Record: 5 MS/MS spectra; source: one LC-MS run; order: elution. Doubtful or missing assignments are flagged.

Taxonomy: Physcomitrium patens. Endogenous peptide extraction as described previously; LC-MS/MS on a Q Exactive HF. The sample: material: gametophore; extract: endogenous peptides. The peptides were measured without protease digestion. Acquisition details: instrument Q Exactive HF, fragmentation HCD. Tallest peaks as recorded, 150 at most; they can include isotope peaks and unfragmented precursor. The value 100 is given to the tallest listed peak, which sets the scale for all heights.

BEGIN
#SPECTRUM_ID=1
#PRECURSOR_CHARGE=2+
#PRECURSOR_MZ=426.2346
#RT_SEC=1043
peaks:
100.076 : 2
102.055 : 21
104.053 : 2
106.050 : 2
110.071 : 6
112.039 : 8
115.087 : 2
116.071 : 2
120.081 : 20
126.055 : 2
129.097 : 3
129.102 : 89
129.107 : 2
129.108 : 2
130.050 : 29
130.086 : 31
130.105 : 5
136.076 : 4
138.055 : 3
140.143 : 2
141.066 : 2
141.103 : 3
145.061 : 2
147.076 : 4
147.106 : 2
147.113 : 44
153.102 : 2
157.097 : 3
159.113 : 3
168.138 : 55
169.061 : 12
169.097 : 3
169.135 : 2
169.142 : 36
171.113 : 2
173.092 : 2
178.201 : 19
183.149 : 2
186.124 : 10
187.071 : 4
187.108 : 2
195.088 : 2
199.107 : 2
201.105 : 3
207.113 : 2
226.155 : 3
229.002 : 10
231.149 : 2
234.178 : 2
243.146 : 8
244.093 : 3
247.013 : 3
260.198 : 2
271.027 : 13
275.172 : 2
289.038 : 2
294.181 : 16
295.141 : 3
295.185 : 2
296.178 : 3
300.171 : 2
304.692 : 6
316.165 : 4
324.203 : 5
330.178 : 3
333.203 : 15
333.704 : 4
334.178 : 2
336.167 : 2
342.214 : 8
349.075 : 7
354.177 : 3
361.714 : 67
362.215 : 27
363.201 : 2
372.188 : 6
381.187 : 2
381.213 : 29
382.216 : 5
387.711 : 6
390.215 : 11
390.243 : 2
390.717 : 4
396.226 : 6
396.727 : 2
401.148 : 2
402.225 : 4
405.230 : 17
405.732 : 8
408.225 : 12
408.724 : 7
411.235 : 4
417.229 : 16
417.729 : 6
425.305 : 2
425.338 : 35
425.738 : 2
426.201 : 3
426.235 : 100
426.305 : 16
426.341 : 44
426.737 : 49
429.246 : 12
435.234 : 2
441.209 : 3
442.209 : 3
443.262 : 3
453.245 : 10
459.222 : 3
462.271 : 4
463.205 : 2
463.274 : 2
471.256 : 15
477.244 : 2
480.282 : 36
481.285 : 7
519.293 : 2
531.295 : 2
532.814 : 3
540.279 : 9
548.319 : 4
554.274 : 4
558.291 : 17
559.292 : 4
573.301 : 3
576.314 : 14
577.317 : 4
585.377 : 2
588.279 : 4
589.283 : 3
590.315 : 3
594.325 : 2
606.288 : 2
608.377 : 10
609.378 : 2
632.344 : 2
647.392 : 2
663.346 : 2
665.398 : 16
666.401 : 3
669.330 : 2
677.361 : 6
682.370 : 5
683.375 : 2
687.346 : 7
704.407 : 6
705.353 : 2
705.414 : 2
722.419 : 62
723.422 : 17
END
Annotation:
ion	m/z
y1	147.11
y2	294.18
y3	381.21
y4	480.28
y5	608.38
y5²⁺	304.69
y6	722.42
y6²⁺	361.71
b2	244.09
b3	372.19
b4	471.26
b5	558.29
b6	705.35
y1-H2O	129.10
y1-NH3	130.09
y3-H2O	363.20
y4-H2O	462.27
y5-NH3²⁺	296.18
y6-H2O	704.41
b3-H2O	354.18
b4-H2O	453.25
b5-H2O	540.28
b6-H2O	687.35
a1	102.06
a4	443.26
a6	677.36
precursor-H2O²⁺	417.23
precursor²⁺	426.24
internal-VS-CO	159.11
internal-VS-H2O	169.10
internal-VS	187.11
internal-NK	243.15
internal-VSF-H2O	316.17
internal-VSF	334.18
internal-NKV	342.21
internal-NKVS	429.25
immonium F	120.08
y2 iso1	295.19
y6²⁺ iso1	362.22
y3 iso1	382.22
precursor-H2O²⁺ iso1	417.73
precursor²⁺ iso1	426.74
y4-H2O iso1	463.27
y4 iso1	481.29
b5 iso1	559.29
y5 iso1	609.38
y6-H2O iso1	705.41
y6 iso1	723.42
Rank 1: ENKVSFK
ID confidence: 90%
Could also be: none

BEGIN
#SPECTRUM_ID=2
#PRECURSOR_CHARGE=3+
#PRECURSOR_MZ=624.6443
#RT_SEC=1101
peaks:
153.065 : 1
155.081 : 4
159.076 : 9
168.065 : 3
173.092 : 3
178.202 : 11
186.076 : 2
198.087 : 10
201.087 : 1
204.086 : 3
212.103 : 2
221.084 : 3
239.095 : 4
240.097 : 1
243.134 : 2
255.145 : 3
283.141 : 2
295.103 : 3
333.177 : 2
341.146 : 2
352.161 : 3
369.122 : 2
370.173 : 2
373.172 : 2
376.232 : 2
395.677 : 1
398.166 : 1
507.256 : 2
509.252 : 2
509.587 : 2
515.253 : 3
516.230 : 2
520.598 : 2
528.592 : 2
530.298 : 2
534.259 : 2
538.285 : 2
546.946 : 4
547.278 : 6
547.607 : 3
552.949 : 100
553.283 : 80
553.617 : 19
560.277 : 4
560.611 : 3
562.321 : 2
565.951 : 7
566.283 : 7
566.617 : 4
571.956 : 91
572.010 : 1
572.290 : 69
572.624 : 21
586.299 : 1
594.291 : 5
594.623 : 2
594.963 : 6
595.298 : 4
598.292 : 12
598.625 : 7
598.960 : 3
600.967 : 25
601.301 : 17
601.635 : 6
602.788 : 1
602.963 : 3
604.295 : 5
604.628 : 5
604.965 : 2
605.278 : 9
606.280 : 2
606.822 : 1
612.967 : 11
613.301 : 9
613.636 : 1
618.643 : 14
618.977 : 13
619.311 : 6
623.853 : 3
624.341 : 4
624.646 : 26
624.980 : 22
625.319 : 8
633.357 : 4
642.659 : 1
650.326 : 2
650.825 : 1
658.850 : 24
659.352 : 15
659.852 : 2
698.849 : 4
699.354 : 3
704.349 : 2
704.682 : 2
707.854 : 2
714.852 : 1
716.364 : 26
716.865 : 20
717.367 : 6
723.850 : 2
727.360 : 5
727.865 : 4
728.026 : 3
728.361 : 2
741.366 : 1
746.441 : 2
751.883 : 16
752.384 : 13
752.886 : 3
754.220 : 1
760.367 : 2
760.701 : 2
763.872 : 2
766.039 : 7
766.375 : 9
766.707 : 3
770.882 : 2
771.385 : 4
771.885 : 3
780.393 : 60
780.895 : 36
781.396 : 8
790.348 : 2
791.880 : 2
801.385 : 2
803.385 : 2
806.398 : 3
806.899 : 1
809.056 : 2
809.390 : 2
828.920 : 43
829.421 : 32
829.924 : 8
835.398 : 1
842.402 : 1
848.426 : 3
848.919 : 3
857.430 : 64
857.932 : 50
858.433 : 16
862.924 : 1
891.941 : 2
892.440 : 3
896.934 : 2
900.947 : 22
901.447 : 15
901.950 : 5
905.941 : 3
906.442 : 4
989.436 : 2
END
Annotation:
ion	m/z
y9²⁺	530.30
y12²⁺	658.85
y13²⁺	716.36
y14²⁺	751.88
y15²⁺	780.39
y16²⁺	828.92
y16³⁺	552.95
y17²⁺	857.43
y17³⁺	571.96
y18²⁺	900.95
y18³⁺	600.97
b2	159.08
b5	370.17
b17²⁺	806.40
y2-H2O	243.13
y13-NH3²⁺	707.85
y15-H2O²⁺	771.39
y17-H2O²⁺	848.43
y18-H2O²⁺	891.94
y18-NH3²⁺	892.44
b3-H2O	198.09
b5-H2O	352.16
precursor-H2O³⁺	618.64
precursor³⁺	624.65
internal-GP	155.08
internal-TA	173.09
internal-AE	201.09
internal-GPG	212.10
internal-GPGA	283.14
internal-PGAD	341.15
internal-PGADG	398.17
y16³⁺ iso1	553.28
y16³⁺ iso2	553.62
y17³⁺ iso1	572.29
y17³⁺ iso2	572.62
y18³⁺ iso1	601.30
y18³⁺ iso2	601.64
precursor-H2O³⁺ iso1	618.98
precursor-H2O³⁺ iso2	619.31
precursor³⁺ iso1	624.98
precursor³⁺ iso2	625.32
y12²⁺ iso1	659.35
y12²⁺ iso2	659.85
y13²⁺ iso1	716.87
y13²⁺ iso2	717.37
y14²⁺ iso1	752.38
y14²⁺ iso2	752.89
y15-H2O²⁺ iso1	771.89
y15²⁺ iso1	780.90
y15²⁺ iso2	781.40
b17²⁺ iso1	806.90
y16²⁺ iso1	829.42
y16²⁺ iso2	829.92
y17²⁺ iso1	857.93
y17²⁺ iso2	858.43
y18²⁺ iso1	901.45
y18²⁺ iso2	901.95
Rank 1: ASGPGADGAERTARKADEL
ID confidence: 99%
Could also be: none

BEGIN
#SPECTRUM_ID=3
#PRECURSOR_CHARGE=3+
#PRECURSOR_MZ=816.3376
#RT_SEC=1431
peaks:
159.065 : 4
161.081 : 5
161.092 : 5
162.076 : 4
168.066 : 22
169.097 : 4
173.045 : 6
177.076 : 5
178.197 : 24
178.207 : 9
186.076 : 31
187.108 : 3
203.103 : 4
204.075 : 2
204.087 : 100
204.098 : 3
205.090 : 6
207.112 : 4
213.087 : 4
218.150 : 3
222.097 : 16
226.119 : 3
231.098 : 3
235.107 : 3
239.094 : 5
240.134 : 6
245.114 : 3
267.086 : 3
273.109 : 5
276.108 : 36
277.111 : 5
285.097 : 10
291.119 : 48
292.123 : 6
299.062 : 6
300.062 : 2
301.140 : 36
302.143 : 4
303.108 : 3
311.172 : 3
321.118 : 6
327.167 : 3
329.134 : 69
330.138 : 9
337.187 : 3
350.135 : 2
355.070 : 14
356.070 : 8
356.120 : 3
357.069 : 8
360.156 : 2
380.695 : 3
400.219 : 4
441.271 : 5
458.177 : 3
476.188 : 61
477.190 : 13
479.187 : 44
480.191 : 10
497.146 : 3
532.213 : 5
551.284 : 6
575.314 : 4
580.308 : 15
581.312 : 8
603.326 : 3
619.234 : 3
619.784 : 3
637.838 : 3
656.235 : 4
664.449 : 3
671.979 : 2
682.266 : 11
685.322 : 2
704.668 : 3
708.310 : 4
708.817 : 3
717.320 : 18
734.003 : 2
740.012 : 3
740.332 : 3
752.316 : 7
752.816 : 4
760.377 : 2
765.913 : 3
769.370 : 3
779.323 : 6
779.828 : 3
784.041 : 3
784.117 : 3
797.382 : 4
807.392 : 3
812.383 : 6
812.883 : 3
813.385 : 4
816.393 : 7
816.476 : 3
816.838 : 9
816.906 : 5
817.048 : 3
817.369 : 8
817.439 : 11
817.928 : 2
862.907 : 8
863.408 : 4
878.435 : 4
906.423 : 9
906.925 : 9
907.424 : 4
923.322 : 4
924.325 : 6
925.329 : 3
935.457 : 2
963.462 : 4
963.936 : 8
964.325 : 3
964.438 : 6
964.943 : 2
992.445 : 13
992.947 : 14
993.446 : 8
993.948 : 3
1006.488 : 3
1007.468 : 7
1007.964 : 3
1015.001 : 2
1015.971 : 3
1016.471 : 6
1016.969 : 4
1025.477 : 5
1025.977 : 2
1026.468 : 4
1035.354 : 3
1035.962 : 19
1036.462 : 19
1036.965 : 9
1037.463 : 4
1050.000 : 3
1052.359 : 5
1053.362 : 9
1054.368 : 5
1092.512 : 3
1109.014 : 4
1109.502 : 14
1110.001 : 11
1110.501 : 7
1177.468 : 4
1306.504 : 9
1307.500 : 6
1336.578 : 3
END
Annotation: none
Rank 1: unidentified

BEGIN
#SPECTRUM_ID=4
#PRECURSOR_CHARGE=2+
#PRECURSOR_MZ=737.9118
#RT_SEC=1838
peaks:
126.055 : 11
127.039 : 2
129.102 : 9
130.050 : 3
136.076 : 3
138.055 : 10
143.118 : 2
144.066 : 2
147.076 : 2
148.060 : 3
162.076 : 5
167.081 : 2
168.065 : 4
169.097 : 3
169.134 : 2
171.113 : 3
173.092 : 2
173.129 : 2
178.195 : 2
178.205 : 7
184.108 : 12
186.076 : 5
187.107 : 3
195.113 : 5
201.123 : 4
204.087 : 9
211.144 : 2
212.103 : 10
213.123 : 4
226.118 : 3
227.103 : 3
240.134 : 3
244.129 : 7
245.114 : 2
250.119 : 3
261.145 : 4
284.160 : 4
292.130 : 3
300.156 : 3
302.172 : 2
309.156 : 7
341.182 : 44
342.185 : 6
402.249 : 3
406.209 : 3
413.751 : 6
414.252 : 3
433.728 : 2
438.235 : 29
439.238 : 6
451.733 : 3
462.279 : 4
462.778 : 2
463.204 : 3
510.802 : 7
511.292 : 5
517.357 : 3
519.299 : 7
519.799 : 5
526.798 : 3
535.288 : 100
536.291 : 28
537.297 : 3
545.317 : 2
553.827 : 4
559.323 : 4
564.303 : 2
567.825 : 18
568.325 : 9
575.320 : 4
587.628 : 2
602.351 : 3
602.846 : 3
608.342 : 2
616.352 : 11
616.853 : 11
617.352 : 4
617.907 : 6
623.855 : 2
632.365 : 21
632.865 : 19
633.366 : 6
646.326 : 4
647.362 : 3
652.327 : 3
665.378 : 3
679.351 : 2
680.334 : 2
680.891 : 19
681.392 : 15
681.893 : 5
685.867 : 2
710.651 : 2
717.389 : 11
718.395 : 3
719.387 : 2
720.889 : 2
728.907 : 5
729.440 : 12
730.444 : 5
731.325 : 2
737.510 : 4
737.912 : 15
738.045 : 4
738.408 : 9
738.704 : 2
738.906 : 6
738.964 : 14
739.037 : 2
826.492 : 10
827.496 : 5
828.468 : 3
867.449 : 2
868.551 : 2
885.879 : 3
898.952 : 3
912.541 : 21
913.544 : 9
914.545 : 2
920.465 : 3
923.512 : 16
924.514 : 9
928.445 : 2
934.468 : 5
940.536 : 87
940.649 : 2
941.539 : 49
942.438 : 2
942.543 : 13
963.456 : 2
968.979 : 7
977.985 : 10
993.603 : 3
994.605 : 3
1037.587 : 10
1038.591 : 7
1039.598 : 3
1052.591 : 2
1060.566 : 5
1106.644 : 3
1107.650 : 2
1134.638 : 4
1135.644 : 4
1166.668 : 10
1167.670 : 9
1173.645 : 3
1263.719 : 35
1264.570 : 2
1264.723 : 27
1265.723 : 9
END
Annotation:
ion	m/z
y2	244.13
y3	341.18
y4	438.24
y5	535.29
b3	300.16
b9	940.54
b10	1037.59
b11	1134.64
y2-H2O	226.12
y2-NH3	227.10
a2	173.09
a9	912.54
a11	1106.64
precursor-H2O²⁺	728.91
precursor²⁺	737.91
y3 iso1	342.19
y4 iso1	439.24
y5 iso1	536.29
y5 iso2	537.30
precursor²⁺ iso1	738.41
precursor²⁺ iso2	738.91
a9 iso1	913.54
a9 iso2	914.55
b9 iso1	941.54
b9 iso2	942.54
b10 iso1	1038.59
b10 iso2	1039.60
a11 iso1	1107.65
b11 iso1	1135.64
Rank 1: EAVTVVLDLPPPQP
ID confidence: 90%
Could also be: none

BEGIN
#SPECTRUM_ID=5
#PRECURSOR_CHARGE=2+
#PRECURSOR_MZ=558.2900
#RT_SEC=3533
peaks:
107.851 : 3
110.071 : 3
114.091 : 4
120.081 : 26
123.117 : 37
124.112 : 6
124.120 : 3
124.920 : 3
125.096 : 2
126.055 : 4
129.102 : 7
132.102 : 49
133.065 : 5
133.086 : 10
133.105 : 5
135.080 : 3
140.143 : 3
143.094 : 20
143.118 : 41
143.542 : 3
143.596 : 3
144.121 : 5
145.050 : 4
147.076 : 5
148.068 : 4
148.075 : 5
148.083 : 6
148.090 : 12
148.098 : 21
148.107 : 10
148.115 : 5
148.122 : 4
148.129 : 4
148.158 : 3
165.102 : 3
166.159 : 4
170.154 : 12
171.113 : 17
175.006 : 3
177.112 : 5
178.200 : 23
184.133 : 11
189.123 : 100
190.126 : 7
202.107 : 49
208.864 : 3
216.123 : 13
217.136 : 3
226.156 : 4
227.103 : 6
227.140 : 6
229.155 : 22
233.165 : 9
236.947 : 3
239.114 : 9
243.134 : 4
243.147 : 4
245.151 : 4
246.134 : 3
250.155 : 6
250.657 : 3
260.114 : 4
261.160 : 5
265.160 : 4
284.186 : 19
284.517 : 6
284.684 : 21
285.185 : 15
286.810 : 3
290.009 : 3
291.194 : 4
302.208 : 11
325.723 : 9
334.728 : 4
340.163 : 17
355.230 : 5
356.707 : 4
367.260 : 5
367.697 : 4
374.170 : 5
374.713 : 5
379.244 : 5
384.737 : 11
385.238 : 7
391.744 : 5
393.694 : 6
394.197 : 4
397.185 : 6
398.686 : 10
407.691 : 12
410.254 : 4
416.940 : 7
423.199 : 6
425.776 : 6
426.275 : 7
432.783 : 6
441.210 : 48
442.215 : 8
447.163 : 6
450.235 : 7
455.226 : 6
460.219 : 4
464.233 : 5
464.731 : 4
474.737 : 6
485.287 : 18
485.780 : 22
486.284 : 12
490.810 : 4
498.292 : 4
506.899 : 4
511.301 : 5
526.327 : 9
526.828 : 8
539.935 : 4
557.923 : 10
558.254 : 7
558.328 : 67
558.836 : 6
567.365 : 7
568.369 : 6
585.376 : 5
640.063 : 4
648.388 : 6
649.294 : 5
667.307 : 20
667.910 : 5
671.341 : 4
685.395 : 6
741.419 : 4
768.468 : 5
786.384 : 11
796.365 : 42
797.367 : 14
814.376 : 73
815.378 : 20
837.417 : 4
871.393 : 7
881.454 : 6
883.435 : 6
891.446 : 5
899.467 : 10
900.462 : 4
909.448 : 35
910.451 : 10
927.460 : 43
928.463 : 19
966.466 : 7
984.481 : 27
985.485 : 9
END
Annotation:
ion	m/z
y1	132.10
y2	189.12
y3	302.21
b3	340.16
b4	441.21
b6	667.31
b7	814.38
b7²⁺	407.69
b8	927.46
b8²⁺	464.23
b9	984.48
y1-H2O	114.09
y2-H2O	171.11
b4-H2O	423.20
b6-H2O	649.29
b7-H2O	796.37
b7-H2O²⁺	398.69
b8-H2O	909.45
b8-H2O²⁺	455.23
b9-H2O	966.47
a7	786.38
a8	899.47
internal-PE	227.10
internal-FL-CO	233.17
internal-TH	239.11
internal-FL	261.16
internal-PEF	374.17
immonium H	110.07
immonium F	120.08
y1 iso1	133.11
y2 iso1	190.13
b4 iso1	442.22
b8²⁺ iso1	464.73
b7-H2O iso1	797.37
b7 iso1	815.38
b8-H2O iso1	910.45
b8 iso1	928.46
b9 iso1	985.49
Rank 1: TTHTPEFLGL
ID confidence: 95%
Could also be: none